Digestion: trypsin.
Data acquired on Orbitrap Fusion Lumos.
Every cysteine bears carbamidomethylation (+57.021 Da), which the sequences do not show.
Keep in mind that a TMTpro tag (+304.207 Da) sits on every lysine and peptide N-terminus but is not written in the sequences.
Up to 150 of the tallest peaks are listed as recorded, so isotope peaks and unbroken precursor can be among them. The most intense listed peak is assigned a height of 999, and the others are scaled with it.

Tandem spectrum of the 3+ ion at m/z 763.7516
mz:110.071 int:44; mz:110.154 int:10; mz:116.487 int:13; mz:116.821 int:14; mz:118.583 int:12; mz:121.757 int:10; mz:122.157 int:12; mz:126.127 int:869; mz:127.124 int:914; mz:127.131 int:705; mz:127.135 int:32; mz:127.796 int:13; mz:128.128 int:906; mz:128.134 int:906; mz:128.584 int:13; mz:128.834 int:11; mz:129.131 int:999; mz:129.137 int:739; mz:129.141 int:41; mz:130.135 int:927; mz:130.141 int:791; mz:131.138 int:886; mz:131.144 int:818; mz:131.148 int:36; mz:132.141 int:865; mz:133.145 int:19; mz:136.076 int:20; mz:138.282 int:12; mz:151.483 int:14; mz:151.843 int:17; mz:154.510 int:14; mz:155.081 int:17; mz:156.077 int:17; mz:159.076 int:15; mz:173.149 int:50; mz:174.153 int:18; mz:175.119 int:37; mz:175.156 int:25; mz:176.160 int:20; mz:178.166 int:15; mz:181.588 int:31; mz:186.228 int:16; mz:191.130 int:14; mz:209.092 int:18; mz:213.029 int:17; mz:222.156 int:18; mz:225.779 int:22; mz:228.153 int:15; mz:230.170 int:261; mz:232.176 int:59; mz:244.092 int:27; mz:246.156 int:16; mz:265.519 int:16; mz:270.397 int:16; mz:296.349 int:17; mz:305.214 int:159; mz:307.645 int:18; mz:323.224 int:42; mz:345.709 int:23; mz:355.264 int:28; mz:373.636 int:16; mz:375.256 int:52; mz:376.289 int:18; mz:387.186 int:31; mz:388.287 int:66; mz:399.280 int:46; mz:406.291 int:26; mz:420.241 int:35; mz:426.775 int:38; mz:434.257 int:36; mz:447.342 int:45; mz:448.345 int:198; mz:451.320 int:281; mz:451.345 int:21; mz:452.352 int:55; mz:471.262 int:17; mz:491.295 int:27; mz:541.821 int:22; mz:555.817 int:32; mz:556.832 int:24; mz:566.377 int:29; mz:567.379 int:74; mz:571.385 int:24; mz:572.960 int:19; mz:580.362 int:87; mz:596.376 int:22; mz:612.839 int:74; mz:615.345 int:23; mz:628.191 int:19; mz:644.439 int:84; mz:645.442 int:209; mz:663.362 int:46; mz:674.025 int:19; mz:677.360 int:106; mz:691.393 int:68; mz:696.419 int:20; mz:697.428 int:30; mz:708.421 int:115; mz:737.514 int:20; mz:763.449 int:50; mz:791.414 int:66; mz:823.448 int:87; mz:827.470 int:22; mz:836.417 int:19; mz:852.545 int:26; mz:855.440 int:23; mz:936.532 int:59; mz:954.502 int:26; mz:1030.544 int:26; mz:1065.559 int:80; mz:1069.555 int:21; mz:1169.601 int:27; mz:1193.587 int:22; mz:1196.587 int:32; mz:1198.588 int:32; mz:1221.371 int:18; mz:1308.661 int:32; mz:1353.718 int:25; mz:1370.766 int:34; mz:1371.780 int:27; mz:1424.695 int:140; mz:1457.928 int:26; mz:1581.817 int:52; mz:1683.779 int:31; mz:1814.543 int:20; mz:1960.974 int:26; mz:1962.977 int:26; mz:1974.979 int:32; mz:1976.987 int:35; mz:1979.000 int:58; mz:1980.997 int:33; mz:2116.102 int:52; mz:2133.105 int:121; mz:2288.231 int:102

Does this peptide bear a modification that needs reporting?
None to report.

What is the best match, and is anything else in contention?
1. KDEENELDQEK (confidence 99%)

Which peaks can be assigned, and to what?
- 126.127: reporter ion
- 127.124: reporter ion
- 127.131: reporter ion
- 127.135: reporter ion
- 128.128: reporter ion
- 128.134: reporter ion
- 129.131: reporter ion
- 129.137: reporter ion
- 129.141: reporter ion
- 130.135: reporter ion
- 130.141: reporter ion
- 131.138: reporter ion
- 131.144: reporter ion
- 131.148: reporter ion
- 132.141: reporter ion
- 133.145: reporter ion
- 305.214: intact tag
- 345.709: y3-H2O++
- 426.775: b2++
- 451.320: y1
- 491.295: b3++
- 555.817: b4++
- 580.362: y2
- 612.839: b5++
- 677.360: b6++
- 691.393: y3-NH3
- 708.421: y3
- 737.514: b1
- 791.414: b8++
- 823.448: y4
- 852.545: b2
- 855.440: b9++
- 936.532: y5
- 1308.661: y8
- 1353.718: b6
- 1581.817: b8

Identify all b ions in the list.
b1, b2, b3, b4, b5, b6, b8 and b9.